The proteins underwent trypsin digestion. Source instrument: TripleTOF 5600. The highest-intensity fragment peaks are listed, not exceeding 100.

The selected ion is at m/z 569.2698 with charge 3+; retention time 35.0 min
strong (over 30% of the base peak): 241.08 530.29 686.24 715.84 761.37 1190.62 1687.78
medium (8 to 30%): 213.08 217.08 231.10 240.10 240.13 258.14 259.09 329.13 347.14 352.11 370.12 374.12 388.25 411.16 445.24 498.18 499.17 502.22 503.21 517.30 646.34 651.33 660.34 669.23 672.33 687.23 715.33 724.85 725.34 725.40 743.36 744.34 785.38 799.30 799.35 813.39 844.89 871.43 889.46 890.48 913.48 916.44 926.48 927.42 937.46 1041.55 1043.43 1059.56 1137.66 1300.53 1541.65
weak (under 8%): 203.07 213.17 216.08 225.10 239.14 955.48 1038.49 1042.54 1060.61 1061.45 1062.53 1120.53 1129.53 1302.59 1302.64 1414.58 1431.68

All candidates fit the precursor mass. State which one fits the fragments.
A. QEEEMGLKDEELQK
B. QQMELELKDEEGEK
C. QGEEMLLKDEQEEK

QEEEMGLKDEELQK (A).

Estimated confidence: high, 99%
Assigned peaks:
* 231.10 = EE-28 internal
* 240.10 = b2-18
* 241.08 = b2-17
* 258.14 = y2-17
* 259.09 = EE internal
* 370.12 = b3-17
* 388.25 = y3
* 445.24 = y7^2
* 498.18 = b4-18
* 499.17 = b4-17
* 517.30 = y4
* 530.29 = y9^2
* 646.34 = y5
* 651.33 = y11-18^2
* 660.34 = y11^2
* 686.24 = b6-18
* 687.23 = b6-17
* 715.84 = y12-18^2
* 724.85 = y12^2
* 743.36 = y6-18
* 744.34 = y6-17
* 761.37 = y6
* 889.46 = y7
* 927.42 = b8-18
* 1041.55 = y9-18
* 1042.54 = y9-17
* 1043.43 = b9-17
* 1059.56 = y9
* 1190.62 = y10
* 1300.53 = b11-18
* 1302.64 = y11-17
* 1414.58 = b12-17
* 1431.68 = y12-17
* 1541.65 = b13-18